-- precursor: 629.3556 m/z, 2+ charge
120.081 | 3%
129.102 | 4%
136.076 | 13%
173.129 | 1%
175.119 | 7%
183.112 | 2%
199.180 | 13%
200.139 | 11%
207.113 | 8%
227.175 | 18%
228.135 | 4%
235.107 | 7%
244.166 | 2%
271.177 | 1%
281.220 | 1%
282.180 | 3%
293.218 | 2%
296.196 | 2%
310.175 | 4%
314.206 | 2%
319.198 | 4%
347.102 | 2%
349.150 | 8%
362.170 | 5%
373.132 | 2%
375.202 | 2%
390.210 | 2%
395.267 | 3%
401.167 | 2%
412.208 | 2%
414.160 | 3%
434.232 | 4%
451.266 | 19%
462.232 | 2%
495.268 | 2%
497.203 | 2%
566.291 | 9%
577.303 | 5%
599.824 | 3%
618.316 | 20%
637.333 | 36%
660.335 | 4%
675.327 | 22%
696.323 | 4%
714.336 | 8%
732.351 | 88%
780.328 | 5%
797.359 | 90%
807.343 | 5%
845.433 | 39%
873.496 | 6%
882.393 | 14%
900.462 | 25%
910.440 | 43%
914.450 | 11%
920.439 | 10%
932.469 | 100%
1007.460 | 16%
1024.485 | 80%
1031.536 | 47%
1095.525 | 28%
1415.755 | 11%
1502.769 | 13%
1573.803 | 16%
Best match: LLVSLGGPSDTAK [very strong, 99%]
Mods: none
Calculated monoisotopic mass: 1256.6976 Da
Precursor mass error: -0.8 ppm
Share of listed intensity explained: 42%
Protein match: Small-subunit processome Utp12 domain-containing protein (CHLRE_12g538500v5, A0A2K3D5C1)
Position in protein: 40-52
Organism: Chlamydomonas reinhardtii
Measured neutral mass: 1256.697 Da
Stretches of unproven order: P8-D10, T11-K13
Fragment annotation:
- y1-H2O, 129.102
- a2, 199.180
- y2-H2O, 200.139
- b2, 227.175
- internal LGG, 228.135
- y3, 319.198
- b4-H2O, 395.267
- internal PSDT, 401.167
- y6, 618.316
- y7, 675.327
- y8-H2O, 714.336
- y8, 732.351
- y9, 845.433
- y10-H2O, 914.450
- y10, 932.469
- y11, 1031.536

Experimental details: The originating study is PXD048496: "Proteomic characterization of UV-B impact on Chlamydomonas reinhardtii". The sample was taken from Chlamydomonas reinhardtii. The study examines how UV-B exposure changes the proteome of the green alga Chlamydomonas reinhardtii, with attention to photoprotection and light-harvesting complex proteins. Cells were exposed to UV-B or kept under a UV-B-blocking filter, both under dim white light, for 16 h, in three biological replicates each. Cells disrupted with glass beads; membrane-enriched pellet solubilized in SDS/Laemmli, stacked in NuPAGE gel, in-gel trypsin digestion; nanoLC-MS/MS on a C18 column with 120-min gradient, Q Exactive HF, label-free. The sample: material: cells, membrane-enriched pellet; treatment: UV-B; time: 16 h; medium: High Salt Medium. Proteins were cut into peptides with trypsin. The measurements were made on Q Exactive HF.